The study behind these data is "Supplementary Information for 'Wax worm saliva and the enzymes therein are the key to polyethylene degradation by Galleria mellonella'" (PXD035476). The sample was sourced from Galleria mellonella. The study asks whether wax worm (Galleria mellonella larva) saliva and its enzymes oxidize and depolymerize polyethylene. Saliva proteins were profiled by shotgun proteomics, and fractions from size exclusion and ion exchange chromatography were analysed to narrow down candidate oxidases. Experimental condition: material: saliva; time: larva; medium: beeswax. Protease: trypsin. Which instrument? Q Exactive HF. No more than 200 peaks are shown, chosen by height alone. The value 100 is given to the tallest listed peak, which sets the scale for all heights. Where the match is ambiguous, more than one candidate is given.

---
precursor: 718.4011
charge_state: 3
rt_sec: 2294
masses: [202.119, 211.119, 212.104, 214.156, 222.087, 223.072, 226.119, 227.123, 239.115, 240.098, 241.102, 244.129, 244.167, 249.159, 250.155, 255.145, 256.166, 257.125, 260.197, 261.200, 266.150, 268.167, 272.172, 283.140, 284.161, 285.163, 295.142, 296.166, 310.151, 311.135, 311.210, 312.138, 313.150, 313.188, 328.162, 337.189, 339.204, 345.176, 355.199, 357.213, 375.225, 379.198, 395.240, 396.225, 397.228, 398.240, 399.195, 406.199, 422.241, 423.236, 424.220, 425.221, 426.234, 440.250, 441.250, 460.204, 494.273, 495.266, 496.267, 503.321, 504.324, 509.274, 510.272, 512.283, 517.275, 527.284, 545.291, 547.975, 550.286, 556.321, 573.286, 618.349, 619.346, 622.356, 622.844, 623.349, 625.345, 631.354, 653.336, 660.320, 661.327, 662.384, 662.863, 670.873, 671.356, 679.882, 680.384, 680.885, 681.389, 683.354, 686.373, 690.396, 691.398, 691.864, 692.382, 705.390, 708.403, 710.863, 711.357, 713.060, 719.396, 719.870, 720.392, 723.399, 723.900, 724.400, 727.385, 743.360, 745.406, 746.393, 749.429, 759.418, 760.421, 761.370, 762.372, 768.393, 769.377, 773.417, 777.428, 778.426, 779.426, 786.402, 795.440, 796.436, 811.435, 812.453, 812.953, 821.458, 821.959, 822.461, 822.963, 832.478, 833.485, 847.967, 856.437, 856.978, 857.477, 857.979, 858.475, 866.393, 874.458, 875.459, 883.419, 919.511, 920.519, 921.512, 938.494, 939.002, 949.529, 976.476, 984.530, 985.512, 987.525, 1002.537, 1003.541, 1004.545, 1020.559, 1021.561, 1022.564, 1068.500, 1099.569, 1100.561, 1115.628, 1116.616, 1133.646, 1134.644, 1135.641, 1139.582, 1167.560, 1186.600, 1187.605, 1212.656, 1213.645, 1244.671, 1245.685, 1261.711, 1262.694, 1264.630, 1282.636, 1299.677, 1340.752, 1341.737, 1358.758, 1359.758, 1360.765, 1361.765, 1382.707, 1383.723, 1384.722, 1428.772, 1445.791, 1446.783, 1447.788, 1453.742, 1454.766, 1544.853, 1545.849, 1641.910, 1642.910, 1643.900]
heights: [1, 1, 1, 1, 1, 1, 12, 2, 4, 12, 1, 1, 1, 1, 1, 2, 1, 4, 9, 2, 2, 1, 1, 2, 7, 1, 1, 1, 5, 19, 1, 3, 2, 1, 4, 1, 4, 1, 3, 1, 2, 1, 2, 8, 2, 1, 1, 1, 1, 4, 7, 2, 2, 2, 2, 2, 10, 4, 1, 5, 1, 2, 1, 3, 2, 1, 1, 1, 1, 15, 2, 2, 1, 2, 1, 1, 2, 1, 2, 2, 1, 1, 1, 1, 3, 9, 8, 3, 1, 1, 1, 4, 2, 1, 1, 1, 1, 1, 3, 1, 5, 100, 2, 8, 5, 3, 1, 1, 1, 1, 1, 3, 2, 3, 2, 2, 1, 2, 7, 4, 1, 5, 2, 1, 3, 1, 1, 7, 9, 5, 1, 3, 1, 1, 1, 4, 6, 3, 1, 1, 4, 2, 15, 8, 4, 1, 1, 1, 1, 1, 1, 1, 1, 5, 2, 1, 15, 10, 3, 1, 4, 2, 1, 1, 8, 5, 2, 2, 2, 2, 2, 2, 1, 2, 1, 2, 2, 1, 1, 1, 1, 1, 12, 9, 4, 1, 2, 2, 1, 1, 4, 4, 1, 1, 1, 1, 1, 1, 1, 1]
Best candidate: QQAIAPVSPQITSLTDKDIK
Posterior probability: 0.99
Could also be: n/a
PTMs: none
Chemical formula: C94H161N25O32
Theoretical neutral mass: 2152.1739 Da
Bond coverage: 16 of 19
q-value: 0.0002
Species: Galleria mellonella
Precursor neutral mass: 2152.181 Da
Ion assignments:
- b3-NH3, 311.135
- b10, 1020.559
- b2-NH3, 240.098
- internal PQ, 226.119
- y12, 1358.758
- b5-H2O, 494.273
- b10+i, 1021.561
- y2, 260.197
- y12+i, 1359.758
- y12^2, 679.882
- y15^2+i, 821.959
- y8, 919.511
- b11, 1133.646
- y13^2, 723.399
- y12^2+i, 680.384
- internal PVS, 284.161
- b8-H2O, 777.428
- y15^2, 821.458
- b4-NH3, 424.220
- y16^2+i, 857.477
- y15^2+2i, 822.461
- y4, 503.321
- b11+i, 1134.644
- y13^2+i, 723.900
- b10-H2O, 1002.537
- b3-H2O, 310.151
- b3, 328.162
- y13, 1445.791
- b4-H2O, 423.236
- b2-H2O, 239.115
- internal PQI, 339.204
- y16^2, 856.978
- b7-H2O, 690.396
- b8-H2O+i, 778.426
- b2, 257.125
- y8+i, 920.519
- y13+i, 1446.783
- y12+2i, 1360.765
- b10+2i, 1022.564
- b5, 512.283
- y7, 832.478
- y13^2+2i, 724.400
- b3-NH3+i, 312.138
- internal APVS, 355.199
- y16^2+2i, 857.979
- y12^2+2i, 680.885
- internal PVSPQ, 509.274
- b8, 795.440
- b10-H2O+i, 1003.541
- b4, 441.250
- y11-H2O^2, 622.356
- internal PVS-H2O, 266.150
- y3, 375.225
- internal SPQ, 313.150
- b11+2i, 1135.641
- internal SPQI, 426.234
- y11, 1261.711
- b4-NH3+i, 425.221
- internal TDKD, 460.204
- y5, 618.349
- internal PQ+i, 227.123
- b7-H2O+i, 691.398
- y11-NH3, 1244.671
- y2+i, 261.200
- internal PQIT, 440.250
- internal APV, 268.167
- y13+2i, 1447.788
- y15-NH3^2, 812.953
- b2-NH3+i, 241.102
- y11-NH3+i, 1245.685
- y11-NH3^2+i, 623.349
- y15^2+3i, 822.963
- y4+i, 504.324
- y7+i, 833.485
- internal PQITS, 527.284
- b11-H2O, 1115.628
- internal PVS+i, 285.163
- y11-NH3^2, 622.844
- internal DK, 244.129
- y12-H2O, 1340.752
- y3-H2O, 357.213
- y15, 1641.910
- b10-H2O+2i, 1004.545
- y16^2+3i, 858.475
- y14+i, 1545.849
- b8-H2O+2i, 779.426
- y14, 1544.853
- y12^2+3i, 681.389
- y15-H2O^2, 812.453
- y12+3i, 1361.765
- y12-NH3, 1341.737
- b11-NH3, 1116.616
- y12-H2O^2, 670.873
- internal AIA, 256.166
- y11^2, 631.354
- b18-H2O^2+i, 939.002
- y15+i, 1642.910
- b7, 708.403
- y15+2i, 1643.900
- internal QAI, 313.188
- b18-H2O^2, 938.494
- internal TDK, 345.176
- internal SPQ-H2O, 295.142
- y16-H2O^2, 847.967
- y13-NH3, 1428.772